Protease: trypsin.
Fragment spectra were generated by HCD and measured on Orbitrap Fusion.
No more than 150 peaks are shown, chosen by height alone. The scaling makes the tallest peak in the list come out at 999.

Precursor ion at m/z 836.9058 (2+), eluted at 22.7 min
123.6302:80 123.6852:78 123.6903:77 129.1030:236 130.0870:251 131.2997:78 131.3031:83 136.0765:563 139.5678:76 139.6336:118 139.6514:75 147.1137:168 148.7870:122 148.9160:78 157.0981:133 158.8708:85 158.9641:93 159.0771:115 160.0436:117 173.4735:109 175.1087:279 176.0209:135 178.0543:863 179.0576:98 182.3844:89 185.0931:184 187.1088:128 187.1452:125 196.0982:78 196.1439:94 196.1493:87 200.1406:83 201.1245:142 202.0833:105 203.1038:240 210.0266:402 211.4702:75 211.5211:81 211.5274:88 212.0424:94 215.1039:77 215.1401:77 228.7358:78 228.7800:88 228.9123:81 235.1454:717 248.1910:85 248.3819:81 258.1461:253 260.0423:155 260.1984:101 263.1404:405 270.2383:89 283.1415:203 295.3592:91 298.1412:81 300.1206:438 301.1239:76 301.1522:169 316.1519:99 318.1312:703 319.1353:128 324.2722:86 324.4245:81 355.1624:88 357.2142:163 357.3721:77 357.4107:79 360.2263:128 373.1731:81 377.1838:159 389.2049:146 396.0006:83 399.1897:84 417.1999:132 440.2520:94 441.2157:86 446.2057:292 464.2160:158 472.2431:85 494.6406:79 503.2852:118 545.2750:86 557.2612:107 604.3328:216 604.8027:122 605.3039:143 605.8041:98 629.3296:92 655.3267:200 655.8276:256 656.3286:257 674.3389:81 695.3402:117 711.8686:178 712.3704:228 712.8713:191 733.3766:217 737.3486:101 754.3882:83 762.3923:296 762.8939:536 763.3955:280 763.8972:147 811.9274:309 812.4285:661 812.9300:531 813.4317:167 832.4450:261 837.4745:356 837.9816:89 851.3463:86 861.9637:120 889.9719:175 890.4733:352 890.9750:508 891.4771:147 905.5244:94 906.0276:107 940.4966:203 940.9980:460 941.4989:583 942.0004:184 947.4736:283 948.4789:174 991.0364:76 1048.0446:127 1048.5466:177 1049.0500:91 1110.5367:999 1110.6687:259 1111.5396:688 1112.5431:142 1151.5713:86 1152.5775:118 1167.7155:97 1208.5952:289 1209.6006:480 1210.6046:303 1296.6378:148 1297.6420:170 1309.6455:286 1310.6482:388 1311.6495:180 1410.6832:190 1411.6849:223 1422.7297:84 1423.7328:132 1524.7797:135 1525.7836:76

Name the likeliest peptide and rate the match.
YVNSVYDVETNEIK (prob. 99%)

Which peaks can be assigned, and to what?
y1-H2O: 129.1030
y1-NH3: 130.0870
immonium Y: 136.0765
y1: 147.1137
a2: 235.1454
y2: 260.1984
b2: 263.1404
internal VNS-H2O: 283.1415
internal VNS: 301.1522
b3: 377.1838
b4-H2O: 446.2057
b4: 464.2160
y4: 503.2852
b5-H2O: 545.2750
y5: 604.3328
y10(2+): 605.3039
y10(2+) 13C: 605.8041
y6: 733.3766
y7: 832.4450
y8: 947.4736
y8 13C: 948.4789
y9: 1110.5367
y9 13C: 1111.5396
y9 13C2: 1112.5431
y10: 1209.6006
y10 13C: 1210.6046
y11: 1296.6378
y11 13C: 1297.6420
y12: 1410.6832
y12 13C: 1411.6849

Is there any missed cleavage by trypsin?
No site was missed.

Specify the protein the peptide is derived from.
Adenylylsulfate reductase alpha-subunit (apsA, Q1Q338, Kuenenia stuttgartiensis), residues 537 to 550.